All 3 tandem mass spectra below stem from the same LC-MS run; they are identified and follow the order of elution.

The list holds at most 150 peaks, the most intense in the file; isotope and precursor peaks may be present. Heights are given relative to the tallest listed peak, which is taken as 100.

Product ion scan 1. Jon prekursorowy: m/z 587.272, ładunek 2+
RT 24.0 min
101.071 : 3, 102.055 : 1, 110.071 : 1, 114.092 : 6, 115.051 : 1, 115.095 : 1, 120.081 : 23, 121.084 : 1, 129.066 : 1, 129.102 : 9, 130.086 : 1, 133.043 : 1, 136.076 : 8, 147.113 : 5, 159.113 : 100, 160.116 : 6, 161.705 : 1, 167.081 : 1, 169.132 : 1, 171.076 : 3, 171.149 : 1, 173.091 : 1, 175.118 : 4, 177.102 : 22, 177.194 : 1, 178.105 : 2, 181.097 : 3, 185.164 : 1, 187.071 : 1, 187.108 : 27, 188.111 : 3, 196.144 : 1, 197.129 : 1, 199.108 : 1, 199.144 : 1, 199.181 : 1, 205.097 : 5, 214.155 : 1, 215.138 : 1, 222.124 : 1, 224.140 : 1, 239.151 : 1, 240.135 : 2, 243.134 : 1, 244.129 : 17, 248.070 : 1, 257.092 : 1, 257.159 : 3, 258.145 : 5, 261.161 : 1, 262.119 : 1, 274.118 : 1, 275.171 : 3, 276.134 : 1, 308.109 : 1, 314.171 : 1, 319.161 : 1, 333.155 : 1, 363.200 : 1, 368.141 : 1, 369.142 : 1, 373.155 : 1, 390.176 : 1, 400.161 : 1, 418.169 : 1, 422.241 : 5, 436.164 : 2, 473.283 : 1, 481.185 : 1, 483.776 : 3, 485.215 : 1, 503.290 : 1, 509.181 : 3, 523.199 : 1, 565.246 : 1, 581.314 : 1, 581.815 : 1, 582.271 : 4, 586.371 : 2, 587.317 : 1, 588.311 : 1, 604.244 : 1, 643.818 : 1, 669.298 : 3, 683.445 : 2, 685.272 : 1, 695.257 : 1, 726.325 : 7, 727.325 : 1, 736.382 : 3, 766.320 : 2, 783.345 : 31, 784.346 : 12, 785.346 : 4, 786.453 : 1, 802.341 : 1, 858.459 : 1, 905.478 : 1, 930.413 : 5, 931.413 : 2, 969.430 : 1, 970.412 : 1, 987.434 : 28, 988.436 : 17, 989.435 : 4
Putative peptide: SVGFGGSC[+57.0215]FQK
Estimated probability: 0.99
What each peak is: 147.113 -> y1; 275.171 -> y2; 422.241 -> y3; 582.271 -> y4; 669.298 -> y5; 726.325 -> y6; 783.345 -> y7; 930.413 -> y8; 987.434 -> y9; 187.108 -> b2; 244.129 -> b3; 129.102 -> y1-H2O; 130.086 -> y1-NH3; 257.159 -> y2-H2O; 258.145 -> y2-NH3; 565.246 -> y4-NH3; 766.320 -> y7-NH3; 969.430 -> y9-H2O; 970.412 -> y9-NH3; 485.215 -> y9-H2O++; 159.113 -> a2; 115.051 -> internal-GG; 177.102 -> internal-GF-CO; 205.097 -> internal-GF; 248.070 -> internal-SC[+57.0215]; 262.119 -> internal-GFG; 276.134 -> internal-FQ; 308.109 -> internal-C[+57.0215]F; 436.164 -> internal-C[+57.0215]FQ; 523.199 -> internal-SC[+57.0215]FQ; 101.071 -> immonium Q; 120.081 -> immonium F; 133.043 -> immonium C(cam); 121.084 -> immonium F 13C; 160.116 -> a2 13C; 178.105 -> internal-GF-CO 13C; 188.111 -> b2 13C; 727.325 -> y6 13C; 784.346 -> y7 13C; 785.346 -> y7 13C2; 931.413 -> y8 13C; 988.436 -> y9 13C; 989.435 -> y9 13C2

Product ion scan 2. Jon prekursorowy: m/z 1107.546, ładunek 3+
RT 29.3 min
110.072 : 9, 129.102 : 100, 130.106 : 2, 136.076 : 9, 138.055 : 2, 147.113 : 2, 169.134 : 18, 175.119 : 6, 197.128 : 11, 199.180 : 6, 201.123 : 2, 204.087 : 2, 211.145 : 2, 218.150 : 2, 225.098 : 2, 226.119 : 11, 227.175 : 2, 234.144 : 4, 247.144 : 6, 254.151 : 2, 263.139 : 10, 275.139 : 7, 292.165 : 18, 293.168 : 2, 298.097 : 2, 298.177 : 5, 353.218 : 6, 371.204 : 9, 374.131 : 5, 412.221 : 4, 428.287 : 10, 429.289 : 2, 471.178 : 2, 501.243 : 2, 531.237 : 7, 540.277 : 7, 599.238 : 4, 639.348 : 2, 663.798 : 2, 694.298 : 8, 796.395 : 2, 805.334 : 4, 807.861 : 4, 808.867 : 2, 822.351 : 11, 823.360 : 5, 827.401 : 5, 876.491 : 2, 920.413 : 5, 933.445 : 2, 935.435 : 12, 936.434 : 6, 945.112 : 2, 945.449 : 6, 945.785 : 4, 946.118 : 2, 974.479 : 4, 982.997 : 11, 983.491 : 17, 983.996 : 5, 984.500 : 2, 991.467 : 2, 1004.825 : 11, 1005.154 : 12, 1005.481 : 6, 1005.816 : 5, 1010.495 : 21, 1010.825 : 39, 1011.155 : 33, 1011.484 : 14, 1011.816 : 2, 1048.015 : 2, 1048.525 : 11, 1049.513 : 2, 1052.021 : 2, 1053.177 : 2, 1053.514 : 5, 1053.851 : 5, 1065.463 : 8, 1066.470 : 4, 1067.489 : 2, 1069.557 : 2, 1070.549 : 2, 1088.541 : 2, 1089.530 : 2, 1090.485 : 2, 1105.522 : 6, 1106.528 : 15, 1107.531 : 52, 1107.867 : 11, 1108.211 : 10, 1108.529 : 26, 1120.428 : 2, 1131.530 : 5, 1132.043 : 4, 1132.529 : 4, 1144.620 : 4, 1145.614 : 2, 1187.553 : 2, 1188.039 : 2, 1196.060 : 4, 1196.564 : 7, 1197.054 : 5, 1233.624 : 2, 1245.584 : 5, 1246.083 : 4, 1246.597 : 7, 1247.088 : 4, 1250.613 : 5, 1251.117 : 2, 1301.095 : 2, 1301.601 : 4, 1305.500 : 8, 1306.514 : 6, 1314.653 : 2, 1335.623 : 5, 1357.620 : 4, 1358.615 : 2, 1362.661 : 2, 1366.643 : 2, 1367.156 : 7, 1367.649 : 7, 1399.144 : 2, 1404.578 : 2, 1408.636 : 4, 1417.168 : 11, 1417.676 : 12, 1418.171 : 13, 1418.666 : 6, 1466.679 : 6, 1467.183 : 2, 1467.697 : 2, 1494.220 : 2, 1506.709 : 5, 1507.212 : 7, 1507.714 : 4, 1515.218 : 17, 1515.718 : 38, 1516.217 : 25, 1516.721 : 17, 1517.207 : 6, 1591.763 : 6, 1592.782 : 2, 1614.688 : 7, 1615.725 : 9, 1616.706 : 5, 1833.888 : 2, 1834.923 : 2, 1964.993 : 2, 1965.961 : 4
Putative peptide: YKPVTNQVEC[+57.0215]HPYLTQEKLIQYC[+57.0215]HSKG
Estimated probability: 0.90
What each peak is: 1105.522 -> y9; 1233.624 -> y10; 1362.661 -> y11; 1591.763 -> y13; 796.395 -> y13++; 1964.993 -> y16; 982.997 -> y16++; 1131.530 -> y18++; 1196.060 -> y19++; 1245.584 -> y20++; 1366.643 -> y22++; 1417.168 -> y23++; 1466.679 -> y24++; 1515.218 -> y25++; 1053.177 -> y26+++; 292.165 -> b2; 1616.706 -> b13; 1367.156 -> b22++; 1515.718 -> b24++; 1088.541 -> y9-NH3; 974.479 -> y16-NH3++; 1187.553 -> y19-NH3++; 1301.095 -> y21-NH3++; 1357.620 -> y22-H2O++; 1408.636 -> y23-NH3++; 275.139 -> b2-NH3; 371.204 -> b3-H2O; 1506.709 -> b24-H2O++; 1107.531 -> parent+++; 110.072 -> immonium H; 136.076 -> immonium Y; 293.168 -> b2 13C; 983.491 -> y16++ 13C; 983.996 -> y16++ 13C2; 984.500 -> y16++ 13C3; 1053.514 -> y26+++ 13C; 1053.851 -> y26+++ 13C2; 1107.867 -> parent+++ 13C; 1108.211 -> parent+++ 13C2; 1196.564 -> y19++ 13C; 1246.083 -> y20++ 13C; 1301.601 -> y21-NH3++ 13C; 1367.649 -> b22++ 13C; 1417.676 -> y23++ 13C; 1418.171 -> y23++ 13C2; 1418.666 -> y23++ 13C3; 1467.183 -> y24++ 13C; 1467.697 -> y24++ 13C2; 1507.212 -> b24-H2O++ 13C; 1507.714 -> b24-H2O++ 13C2; 1516.217 -> b24++ 13C; 1516.721 -> b24++ 13C2

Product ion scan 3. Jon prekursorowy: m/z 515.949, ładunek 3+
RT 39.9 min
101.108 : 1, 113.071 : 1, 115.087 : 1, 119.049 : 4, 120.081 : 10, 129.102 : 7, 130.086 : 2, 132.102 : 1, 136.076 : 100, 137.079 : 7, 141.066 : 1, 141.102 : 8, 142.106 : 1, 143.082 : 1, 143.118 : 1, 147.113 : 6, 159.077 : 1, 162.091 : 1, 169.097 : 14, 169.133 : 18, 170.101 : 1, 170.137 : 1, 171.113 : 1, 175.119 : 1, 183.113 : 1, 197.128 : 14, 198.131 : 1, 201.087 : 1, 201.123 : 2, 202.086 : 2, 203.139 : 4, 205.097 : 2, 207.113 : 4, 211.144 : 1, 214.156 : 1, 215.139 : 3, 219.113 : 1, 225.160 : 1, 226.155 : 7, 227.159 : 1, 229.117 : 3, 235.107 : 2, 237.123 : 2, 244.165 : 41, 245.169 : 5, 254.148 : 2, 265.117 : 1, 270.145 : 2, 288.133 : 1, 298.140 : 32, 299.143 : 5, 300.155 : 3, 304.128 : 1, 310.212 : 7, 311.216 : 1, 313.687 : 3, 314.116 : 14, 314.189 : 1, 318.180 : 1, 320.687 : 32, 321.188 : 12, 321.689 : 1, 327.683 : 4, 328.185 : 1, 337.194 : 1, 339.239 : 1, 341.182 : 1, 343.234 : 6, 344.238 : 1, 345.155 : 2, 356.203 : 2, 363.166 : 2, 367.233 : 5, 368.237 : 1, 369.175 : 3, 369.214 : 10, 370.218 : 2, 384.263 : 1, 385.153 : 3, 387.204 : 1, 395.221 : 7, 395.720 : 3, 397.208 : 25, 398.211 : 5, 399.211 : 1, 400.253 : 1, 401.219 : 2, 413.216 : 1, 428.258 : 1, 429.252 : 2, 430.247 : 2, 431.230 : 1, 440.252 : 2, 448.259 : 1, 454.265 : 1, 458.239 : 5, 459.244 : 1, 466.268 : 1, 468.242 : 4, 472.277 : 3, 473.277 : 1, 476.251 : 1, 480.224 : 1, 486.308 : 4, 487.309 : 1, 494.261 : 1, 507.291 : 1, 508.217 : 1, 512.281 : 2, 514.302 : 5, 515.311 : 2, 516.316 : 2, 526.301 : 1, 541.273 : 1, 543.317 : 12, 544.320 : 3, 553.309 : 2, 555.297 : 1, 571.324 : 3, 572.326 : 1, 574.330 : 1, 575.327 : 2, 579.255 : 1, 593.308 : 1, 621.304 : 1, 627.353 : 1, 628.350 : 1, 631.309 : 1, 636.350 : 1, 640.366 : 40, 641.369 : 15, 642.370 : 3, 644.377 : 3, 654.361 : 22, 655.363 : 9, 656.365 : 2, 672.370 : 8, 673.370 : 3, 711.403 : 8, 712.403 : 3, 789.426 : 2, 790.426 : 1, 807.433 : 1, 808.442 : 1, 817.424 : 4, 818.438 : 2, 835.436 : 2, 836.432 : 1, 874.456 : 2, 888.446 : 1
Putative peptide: PVLGFGTYAPAEVPK
Estimated probability: 0.99
What each peak is: 147.113 -> y1; 244.165 -> y2; 343.234 -> y3; 472.277 -> y4; 543.317 -> y5; 640.366 -> y6; 320.687 -> y6++; 711.403 -> y7; 356.203 -> y7++; 197.128 -> b2; 310.212 -> b3; 367.233 -> b4; 514.302 -> b5; 571.324 -> b6; 672.370 -> b7; 835.436 -> b8; 129.102 -> y1-H2O; 130.086 -> y1-NH3; 226.155 -> y2-H2O; 454.265 -> y4-H2O; 553.309 -> b6-H2O; 654.361 -> b7-H2O; 817.424 -> b8-H2O; 169.133 -> a2; 339.239 -> a4; 486.308 -> a5; 644.377 -> a7; 141.066 -> internal-GT-H2O; 141.102 -> internal-AP-CO; 143.118 -> internal-LG-CO; 159.077 -> internal-GT; 169.097 -> internal-AP; 171.113 -> internal-LG; 201.087 -> internal-AE; 201.123 -> internal-EV-CO; 205.097 -> internal-GF; 207.113 -> internal-YA-CO; 229.117 -> internal-EV; 235.107 -> internal-YA; 237.123 -> internal-TY-CO; 265.117 -> internal-TY; 298.140 -> internal-PAE; 300.155 -> internal-AEV; 318.180 -> internal-LGF; 363.166 -> internal-GFGT; 369.175 -> internal-APAE; 397.208 -> internal-PAEV; 494.261 -> internal-PAEVP; 101.108 -> immonium K; 120.081 -> immonium F; 136.076 -> immonium Y; 137.079 -> immonium Y 13C; 142.106 -> internal-AP-CO 13C; 170.101 -> internal-AP 13C; 170.137 -> a2 13C; 198.131 -> b2 13C; 227.159 -> y2-H2O 13C; 245.169 -> y2 13C; 299.143 -> internal-PAE 13C; 311.216 -> b3 13C; 321.188 -> y6++ 13C; 321.689 -> y6++ 13C2; 344.238 -> y3 13C; 368.237 -> b4 13C; 398.211 -> internal-PAEV 13C; 399.211 -> internal-PAEV 13C2; 473.277 -> y4 13C; 487.309 -> a5 13C; 515.311 -> b5 13C; 544.320 -> y5 13C; 572.326 -> b6 13C; 641.369 -> y6 13C; 642.370 -> y6 13C2; 655.363 -> b7-H2O 13C; 656.365 -> b7-H2O 13C2; 673.370 -> b7 13C; 712.403 -> y7 13C; 836.432 -> b8 13C

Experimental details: The sample originates from Homo sapiens. Fragmented using HCD.